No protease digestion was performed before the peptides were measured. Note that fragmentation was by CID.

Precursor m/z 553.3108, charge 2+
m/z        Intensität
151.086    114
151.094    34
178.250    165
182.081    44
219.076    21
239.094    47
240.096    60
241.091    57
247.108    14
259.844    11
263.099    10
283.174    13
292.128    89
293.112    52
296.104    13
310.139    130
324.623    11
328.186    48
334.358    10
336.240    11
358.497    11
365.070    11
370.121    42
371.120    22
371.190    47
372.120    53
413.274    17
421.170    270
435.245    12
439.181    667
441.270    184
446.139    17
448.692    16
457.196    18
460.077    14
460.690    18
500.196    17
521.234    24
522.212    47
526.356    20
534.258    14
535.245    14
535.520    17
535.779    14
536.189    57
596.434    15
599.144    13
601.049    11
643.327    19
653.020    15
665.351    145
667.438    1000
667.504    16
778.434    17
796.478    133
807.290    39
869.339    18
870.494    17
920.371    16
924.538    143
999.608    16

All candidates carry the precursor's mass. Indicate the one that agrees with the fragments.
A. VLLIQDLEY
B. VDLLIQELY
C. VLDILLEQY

Choice C (VLDILLEQY). In terms of matched b and y ions, the counts are 2 for A, 6 for B and 10 for C.

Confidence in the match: near certain, 99%
Peak annotations:
y1 182.08
y2-H2O 292.13
y2-NH3 293.11
y2 310.14
b3 328.19
internal LEQ 371.19
a4 413.27
y3-H2O 421.17
y3 439.18
b4 441.27
y4-H2O 534.26
y4-NH3 535.25
y5 665.35
b6 667.44
y6 778.43
b7 796.48
b8 924.54